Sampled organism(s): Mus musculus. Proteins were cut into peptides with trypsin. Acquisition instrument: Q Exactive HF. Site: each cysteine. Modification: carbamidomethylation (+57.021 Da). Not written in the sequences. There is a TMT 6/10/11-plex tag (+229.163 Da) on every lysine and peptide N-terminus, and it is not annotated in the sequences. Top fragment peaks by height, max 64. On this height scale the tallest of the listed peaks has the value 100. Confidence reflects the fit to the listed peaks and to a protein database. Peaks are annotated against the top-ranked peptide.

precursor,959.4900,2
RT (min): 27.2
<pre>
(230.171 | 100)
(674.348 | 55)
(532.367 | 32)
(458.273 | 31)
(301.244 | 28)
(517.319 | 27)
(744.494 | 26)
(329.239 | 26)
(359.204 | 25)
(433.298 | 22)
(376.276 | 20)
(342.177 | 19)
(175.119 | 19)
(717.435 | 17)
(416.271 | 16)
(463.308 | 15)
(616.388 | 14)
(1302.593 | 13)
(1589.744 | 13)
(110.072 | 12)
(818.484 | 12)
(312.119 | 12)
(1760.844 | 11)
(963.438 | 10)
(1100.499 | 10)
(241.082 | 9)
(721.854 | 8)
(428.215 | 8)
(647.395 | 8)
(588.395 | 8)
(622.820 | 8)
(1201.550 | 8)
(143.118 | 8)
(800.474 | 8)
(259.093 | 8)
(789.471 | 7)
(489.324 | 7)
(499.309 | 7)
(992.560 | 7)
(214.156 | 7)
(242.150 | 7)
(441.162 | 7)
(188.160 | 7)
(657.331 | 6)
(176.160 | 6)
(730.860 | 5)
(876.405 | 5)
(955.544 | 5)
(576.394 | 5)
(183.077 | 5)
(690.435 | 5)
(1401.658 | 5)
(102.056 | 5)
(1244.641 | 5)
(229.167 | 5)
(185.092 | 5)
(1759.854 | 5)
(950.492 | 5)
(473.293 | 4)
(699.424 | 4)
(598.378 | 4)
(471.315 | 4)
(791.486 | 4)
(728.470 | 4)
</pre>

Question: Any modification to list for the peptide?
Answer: Negative.

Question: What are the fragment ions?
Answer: 230.171 [whole tag], 674.348 [y6], 458.273 [y4], 301.244 [a1], 517.319 [b3], 329.239 [b1], 359.204 [y3], 342.177 [y3-NH3], 175.119 [y1], 717.435 [b5], 416.271 [b2], 616.388 [b4], 1302.593 [y12], 1589.744 [y15], 110.072 [imm. H], 818.484 [b6], 963.438 [y9], 1100.499 [y10], 721.854 [b12-H2O++], 588.395 [a4], 622.820 [b10++], 1201.550 [y11], 800.474 [b6-H2O], 489.324 [a3], 499.309 [b3-H2O], 730.860 [b12++], 876.405 [y8], 955.544 [b7], 1401.658 [y13], 102.056 [imm. E], 1244.641 [b10], 185.092 [int PS], 950.492 [prec-H2O++], 699.424 [b5-H2O], 598.378 [b4-H2O]

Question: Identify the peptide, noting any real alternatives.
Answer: VSTVTTHSSDSEVPSR (0.99)

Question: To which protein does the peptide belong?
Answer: Clusterin (Clu, Q06890), residues 385 to 400.

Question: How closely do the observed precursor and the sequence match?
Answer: A theoretical m/z of 959.4894 puts the error at +0.6 ppm.

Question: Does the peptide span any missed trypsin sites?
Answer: No, none.

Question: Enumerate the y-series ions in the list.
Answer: y1, y3, y4, y6, y8, y9, y10, y11, y12, y13 and y15.